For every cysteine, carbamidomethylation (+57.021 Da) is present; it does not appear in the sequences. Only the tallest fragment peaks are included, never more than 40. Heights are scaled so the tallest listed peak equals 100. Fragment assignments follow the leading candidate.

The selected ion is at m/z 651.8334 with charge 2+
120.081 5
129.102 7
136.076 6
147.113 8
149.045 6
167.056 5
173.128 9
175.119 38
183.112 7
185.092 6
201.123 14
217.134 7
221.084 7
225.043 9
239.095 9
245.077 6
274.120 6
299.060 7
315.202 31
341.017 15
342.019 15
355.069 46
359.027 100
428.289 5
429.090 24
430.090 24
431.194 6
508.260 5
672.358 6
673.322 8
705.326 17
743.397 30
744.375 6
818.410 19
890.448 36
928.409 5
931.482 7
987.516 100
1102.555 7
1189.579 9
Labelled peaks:
- 120.08: imm. F
- 129.10: y(1)-H2O
- 147.11: y(1)
- 173.13: a(2)
- 183.11: b(2)-H2O
- 201.12: b(2)
- 315.20: y(3)
- 428.29: y(4)
- 431.19: internal DPFA
- 672.36: y(6)
- 673.32: internal PFADEL
- 743.40: y(7)
- 890.45: y(8)
- 987.52: y(9)
- 1102.56: y(10)
- 1189.58: y(11)
Ranking:
1. LSDPFADELPAK, probability 99%
Calculated mass: 1301.6503 Da | Explained intensity: 42% | Backbone bonds with an ion: 9 of 11 | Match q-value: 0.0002 | Protein: Aconitate hydratase, mitochondrial (LOC113494725, A0A7E5VL02) | Protein positions: 530-541 | Species: Trichoplusia ni | Neutral mass: 1301.652 Da | Residues whose order the peaks leave open: D7-E8, P10-A11

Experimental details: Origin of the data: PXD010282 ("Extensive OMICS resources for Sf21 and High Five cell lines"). Species listed for the study: Spodoptera frugiperda and Trichoplusia ni. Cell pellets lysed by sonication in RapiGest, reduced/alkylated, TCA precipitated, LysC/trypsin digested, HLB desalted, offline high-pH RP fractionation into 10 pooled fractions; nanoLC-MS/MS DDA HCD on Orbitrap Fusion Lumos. Conditions of this sample: strain: High Five; material: cells; extract: tryptic peptides, high pH reversed-phase prefractionated; method: MaxQuant Andromeda peak list, HCD FTMS. Digestion was done with trypsin. Multiply charged fragments may be listed at their singly charged m/z, since the data were charge-deconvoluted.